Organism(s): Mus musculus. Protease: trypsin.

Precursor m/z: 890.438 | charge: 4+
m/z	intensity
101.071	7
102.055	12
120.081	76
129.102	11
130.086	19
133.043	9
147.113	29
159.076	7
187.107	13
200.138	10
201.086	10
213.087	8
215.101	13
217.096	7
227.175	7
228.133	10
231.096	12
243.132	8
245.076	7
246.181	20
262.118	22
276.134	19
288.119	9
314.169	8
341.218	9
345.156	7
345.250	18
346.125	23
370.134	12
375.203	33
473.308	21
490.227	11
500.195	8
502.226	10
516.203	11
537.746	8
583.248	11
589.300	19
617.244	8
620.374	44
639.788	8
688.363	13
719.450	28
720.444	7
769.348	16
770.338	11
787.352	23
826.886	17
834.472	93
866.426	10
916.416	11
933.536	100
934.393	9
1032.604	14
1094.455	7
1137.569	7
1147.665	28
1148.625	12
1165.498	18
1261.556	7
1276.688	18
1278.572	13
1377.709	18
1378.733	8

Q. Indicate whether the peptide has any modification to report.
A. Yes. Reportable: carbamidomethylation on C10.

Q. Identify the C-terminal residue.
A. Lysine, written K.

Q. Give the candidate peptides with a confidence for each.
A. DGSQQTGLFC(+57.02)ALFNLLESAETEDVVDVFQVVK
Chance of being right: 99%

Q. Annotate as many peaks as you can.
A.
101.071	imm. Q
102.055	imm. E
120.081	imm. F
129.102	y1-H2O
130.086	y1-NH3
133.043	imm. C(cam)
147.113	y1
159.076	int. TG
187.107	int. DV-CO
200.138	int. NL-CO
201.086	int. AE
213.087	int. ET-H2O
215.101	int. DV
227.175	int. LL
228.133	int. NL
231.096	int. ET
243.132	int. LE
245.076	int. ED
246.181	y2
262.118	int. FN
276.134	int. FQ
288.119	int. ESA
314.169	int. DVV
341.218	int. NLL
345.156	int. C(+57.02)AL
345.250	y3
346.125	int. TED
370.134	b4-H2O
375.203	int. LFN
473.308	y4
490.227	int. DVFQ
516.203	b5
617.244	b6
620.374	y5
719.450	y6
769.348	b8-H2O
770.338	b8-NH3
787.352	b8
834.472	y7
916.416	b9-H2O
933.536	y8
1032.604	y9
1094.455	b10
1165.498	b11
1261.556	b12-NH3
1276.688	y11
1278.572	b12
1377.709	y12